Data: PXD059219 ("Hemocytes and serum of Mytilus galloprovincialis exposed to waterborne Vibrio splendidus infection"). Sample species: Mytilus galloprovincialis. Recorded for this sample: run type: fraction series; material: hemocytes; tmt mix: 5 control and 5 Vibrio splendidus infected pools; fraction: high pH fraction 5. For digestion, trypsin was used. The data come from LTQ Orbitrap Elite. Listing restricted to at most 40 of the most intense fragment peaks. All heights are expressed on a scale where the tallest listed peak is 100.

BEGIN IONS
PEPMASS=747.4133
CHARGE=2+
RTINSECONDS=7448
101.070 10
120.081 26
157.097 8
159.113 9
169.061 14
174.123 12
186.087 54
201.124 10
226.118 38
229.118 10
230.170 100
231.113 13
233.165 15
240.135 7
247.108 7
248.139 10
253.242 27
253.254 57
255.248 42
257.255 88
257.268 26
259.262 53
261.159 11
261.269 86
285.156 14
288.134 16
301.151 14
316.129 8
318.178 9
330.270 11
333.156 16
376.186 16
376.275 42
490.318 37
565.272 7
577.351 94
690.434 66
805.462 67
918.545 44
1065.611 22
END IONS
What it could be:
1) GSVGQFLDLSNK[TMT6plex] (high)
Modifications: a TMT 6/10/11-plex tag on K12
Elemental formula: C63[13C]4H109N16[15N]O21
Error: +2.1 ppm
Backbone bonds with an ion: 8 of 11
Protein match: Adenylyl cyclase-associated protein (MGAL_10B048341, A0A8B6HDD1)
Species: Mytilus galloprovincialis
Order not shown by the fragments: G1-G4
Ion assignments: 101.07 = imm. Q | 120.08 = imm. F | 226.12 = b3-18 | 230.17 = tag ion | 285.16 = int VGQ | 301.15 = b4 | 333.16 = int GQF | 376.19 = int FLD | 376.28 = y1 | 490.32 = y2 | 577.35 = y3 | 690.43 = y4 | 805.46 = y5 | 918.55 = y6 | 1065.61 = y7